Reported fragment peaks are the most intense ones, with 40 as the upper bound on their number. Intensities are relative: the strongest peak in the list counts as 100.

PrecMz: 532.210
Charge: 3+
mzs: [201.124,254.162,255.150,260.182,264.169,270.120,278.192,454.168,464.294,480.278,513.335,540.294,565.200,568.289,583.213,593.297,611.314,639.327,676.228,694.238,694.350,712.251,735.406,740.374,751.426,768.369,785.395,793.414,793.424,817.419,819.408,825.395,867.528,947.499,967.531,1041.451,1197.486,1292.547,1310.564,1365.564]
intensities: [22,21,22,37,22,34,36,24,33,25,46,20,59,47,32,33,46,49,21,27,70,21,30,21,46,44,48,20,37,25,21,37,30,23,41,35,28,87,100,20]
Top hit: WLREAEEES(ph)DHN (prob. 99%)
Chemical formula: C63H92N19O28P
Calculated monoisotopic mass: 1593.6097 Da
Intensity explained: 30%
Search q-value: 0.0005
Source protein: Eukaryotic translation initiation factor 4 gamma 1 (EIF4G1, Q04637)
Position in protein: 1588-1599
Annotation: 270.120 [y2], 785.395 [b6], 454.168 [y4-H3PO4], 583.213 [y5-H3PO4], 712.251 [y6-H3PO4], 1197.486 [y10-H3PO4], 1310.564 [y11-H3PO4], 568.289 [b4-NH3], 639.327 [b5-NH3], 768.369 [b6-NH3]

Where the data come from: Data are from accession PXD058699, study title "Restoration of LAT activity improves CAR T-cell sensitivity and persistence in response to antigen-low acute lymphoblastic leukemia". Sample source (organism): Homo sapiens. Peptides were generated by digestion with trypsin. The instrument in this experiment was Q Exactive HF-X. The peak lists were processed by MaxQuant, which moves fragments of known charge to their 1+ m/z.